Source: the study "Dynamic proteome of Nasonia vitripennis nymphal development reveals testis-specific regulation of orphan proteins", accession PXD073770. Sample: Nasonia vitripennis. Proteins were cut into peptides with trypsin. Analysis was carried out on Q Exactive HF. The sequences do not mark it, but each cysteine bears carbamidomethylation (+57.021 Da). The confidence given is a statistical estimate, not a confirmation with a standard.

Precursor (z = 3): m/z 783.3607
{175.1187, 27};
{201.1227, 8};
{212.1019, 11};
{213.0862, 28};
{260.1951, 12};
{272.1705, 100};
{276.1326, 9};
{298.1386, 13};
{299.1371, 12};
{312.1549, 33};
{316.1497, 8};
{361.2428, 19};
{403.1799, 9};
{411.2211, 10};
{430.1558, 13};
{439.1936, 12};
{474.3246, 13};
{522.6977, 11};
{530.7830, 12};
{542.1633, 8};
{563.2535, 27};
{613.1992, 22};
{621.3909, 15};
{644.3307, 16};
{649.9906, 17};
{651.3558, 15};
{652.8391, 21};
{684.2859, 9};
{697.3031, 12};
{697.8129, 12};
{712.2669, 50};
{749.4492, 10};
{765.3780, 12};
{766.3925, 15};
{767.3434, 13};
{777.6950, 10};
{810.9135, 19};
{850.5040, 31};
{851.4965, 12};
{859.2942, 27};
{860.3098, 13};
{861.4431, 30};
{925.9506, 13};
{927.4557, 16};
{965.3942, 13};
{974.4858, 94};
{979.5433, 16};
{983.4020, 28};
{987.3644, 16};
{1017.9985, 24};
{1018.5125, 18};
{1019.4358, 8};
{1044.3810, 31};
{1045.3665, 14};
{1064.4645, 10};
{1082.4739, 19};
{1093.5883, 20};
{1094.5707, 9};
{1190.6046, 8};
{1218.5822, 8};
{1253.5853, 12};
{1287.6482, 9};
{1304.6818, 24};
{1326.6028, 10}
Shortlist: {"CEHDAVM(+15.99)QGPNNETQFLTIK": "99%"}
Modified residues: oxidation on M7
Precursor error: +1.3 ppm
Explained intensity: 34%
Backbone bonds with an ion: 14 of 19
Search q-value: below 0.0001
Observed mass: 2347.060 Da
Fragment ions:
b6 712.2669
b9 1044.3810
y7 850.5040
b7 859.2942
y11 1304.6818
b5 613.1992
y11^2+ 652.8391
y9 1093.5883
y3 361.2428
y11-17^2+ 644.3307
y8 979.5433
b8 987.3644
y5 621.3909
b7^2+ 430.1558
y4 474.3246
y2 260.1951
b9^2+ 522.6977
y6 749.4492
y11-17 1287.6482
internal-PNNETQ 684.2859
y10-17 1190.6046
b4 542.1633